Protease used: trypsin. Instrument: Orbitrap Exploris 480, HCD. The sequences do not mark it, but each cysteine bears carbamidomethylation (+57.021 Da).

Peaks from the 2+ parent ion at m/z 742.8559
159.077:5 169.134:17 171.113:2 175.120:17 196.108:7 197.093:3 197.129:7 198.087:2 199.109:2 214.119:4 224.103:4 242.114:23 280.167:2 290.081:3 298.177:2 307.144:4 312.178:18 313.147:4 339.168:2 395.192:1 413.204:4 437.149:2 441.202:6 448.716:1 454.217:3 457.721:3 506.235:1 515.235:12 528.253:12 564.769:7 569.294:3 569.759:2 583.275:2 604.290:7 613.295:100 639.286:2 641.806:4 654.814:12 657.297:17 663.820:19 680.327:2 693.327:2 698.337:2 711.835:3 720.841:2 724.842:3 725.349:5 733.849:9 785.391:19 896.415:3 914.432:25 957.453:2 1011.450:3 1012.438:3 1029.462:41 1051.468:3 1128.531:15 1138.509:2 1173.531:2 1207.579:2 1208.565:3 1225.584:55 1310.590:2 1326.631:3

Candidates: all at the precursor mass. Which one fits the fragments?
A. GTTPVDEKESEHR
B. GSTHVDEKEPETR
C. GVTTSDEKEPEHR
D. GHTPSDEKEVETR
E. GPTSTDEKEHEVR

A fits best.

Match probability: 99%
Annotation: 175.120 = y(1); 312.178 = y(2); 528.253 = y(4); 657.297 = y(5); 785.391 = y(6); 914.432 = y(7); 457.721 = y(7)++; 1029.462 = y(8); 515.235 = y(8)++; 1128.531 = y(9); 564.769 = y(9)++; 1225.584 = y(10); 613.295 = y(10)++; 1326.631 = y(11); 663.820 = y(11)++; 159.077 = b(2); 957.453 = b(9); 1173.531 = b(11); 1310.590 = b(12); 639.286 = y(5)-H2O; 448.716 = y(7)-H2O++; 1011.450 = y(8)-H2O; 1012.438 = y(8)-NH3; 506.235 = y(8)-H2O++; 1207.579 = y(10)-H2O; 1208.565 = y(10)-NH3; 604.290 = y(10)-H2O++; 654.814 = y(11)-H2O++; 242.114 = b(3)-H2O; 339.168 = b(4)-H2O; 733.849 = precursor-H2O++; 169.134 = int(PV-CO); 171.113 = int(TP-CO); 197.129 = int(PV); 199.109 = int(TP); 280.167 = int(TPV-H2O); 298.177 = int(TPV); 413.204 = int(TPVD); 441.202 = int(PVDE); 569.294 = int(PVDEK); 698.337 = int(PVDEKE)